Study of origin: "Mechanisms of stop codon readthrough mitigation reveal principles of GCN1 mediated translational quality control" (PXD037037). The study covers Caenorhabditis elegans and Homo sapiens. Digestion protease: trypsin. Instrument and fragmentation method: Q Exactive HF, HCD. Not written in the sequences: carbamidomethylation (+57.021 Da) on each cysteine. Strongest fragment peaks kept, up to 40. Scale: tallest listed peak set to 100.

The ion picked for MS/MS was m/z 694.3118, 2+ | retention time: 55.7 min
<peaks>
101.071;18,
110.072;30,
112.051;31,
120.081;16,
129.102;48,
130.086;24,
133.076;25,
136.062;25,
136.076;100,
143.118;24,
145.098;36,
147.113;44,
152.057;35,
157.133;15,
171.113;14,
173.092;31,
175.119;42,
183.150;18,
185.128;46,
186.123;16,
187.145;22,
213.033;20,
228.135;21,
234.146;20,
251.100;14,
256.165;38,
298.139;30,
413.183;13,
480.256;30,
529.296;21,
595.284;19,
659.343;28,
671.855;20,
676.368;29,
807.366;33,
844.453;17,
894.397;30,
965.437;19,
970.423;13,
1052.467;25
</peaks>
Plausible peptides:
- TAYSASPDDGTFR	99%
Mods: none
Formula: C59H86N16O23
Calculated monoisotopic mass: 1386.6052 Da
Mass error: +2.8 ppm
Matched intensity: 35%
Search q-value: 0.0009
Protein's organism: Caenorhabditis elegans
Ions assigned:
imm F 120.081
imm Y 136.076
a2+ 145.098
b2+ 173.092
y1+ 175.119
y4+ 480.256
y5+ 595.284
y7+ 807.366
y8+ 894.397
y9+ 965.437
y10+ 1052.467